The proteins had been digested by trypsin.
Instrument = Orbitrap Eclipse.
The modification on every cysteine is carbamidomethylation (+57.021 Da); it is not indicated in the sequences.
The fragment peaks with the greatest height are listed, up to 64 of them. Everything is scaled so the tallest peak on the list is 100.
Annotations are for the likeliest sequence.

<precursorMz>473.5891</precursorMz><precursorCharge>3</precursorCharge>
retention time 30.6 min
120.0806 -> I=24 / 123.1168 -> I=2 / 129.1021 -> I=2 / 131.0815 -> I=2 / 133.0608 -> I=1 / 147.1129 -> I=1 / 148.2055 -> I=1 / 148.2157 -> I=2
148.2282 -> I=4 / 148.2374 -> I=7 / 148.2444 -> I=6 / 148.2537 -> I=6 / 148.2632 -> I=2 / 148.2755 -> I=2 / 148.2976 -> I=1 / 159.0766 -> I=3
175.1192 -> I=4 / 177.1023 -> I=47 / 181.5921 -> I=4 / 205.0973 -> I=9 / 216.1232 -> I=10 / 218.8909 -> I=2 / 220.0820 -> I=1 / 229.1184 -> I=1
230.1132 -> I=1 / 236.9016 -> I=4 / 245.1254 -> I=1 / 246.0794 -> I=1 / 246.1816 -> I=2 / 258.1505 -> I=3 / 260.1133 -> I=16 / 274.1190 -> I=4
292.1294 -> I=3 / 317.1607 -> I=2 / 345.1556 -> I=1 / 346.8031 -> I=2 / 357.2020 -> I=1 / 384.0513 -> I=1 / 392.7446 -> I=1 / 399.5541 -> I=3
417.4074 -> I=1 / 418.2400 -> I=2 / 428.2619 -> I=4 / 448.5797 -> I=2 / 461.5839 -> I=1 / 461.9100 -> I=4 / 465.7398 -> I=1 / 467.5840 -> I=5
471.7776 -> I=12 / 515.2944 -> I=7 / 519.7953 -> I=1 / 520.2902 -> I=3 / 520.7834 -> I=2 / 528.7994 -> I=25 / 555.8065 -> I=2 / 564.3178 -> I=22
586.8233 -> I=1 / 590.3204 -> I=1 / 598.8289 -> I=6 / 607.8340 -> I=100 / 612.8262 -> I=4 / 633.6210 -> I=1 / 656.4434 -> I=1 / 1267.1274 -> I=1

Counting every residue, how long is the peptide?
Peptide length = 14 residues.

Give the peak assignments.
120.0806 is imm. F | 131.0815 is internal-SA-CO | 159.0766 is internal-SA | 175.1192 is y1 | 177.1023 is a2 | 205.0973 is b2 | 245.1254 is y2-NH3 | 258.1505 is y5²⁺ | 274.1190 is b3-H2O | 292.1294 is b3 | 345.1556 is b4-H2O | 392.7446 is y7²⁺ | 418.2400 is y4 | 428.2619 is y8²⁺ | 467.5840 is parent-H2O³⁺ | 471.7776 is y9²⁺ | 515.2944 is y5 | 519.7953 is y10-H2O²⁺ | 520.2902 is y10-NH3²⁺ | 528.7994 is y10²⁺ | 555.8065 is y11-NH3²⁺ | 564.3178 is y11²⁺ | 598.8289 is y12-H2O²⁺ | 607.8340 is y12²⁺

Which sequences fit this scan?
GFSANSARLPGVSR (almost certain, 99%)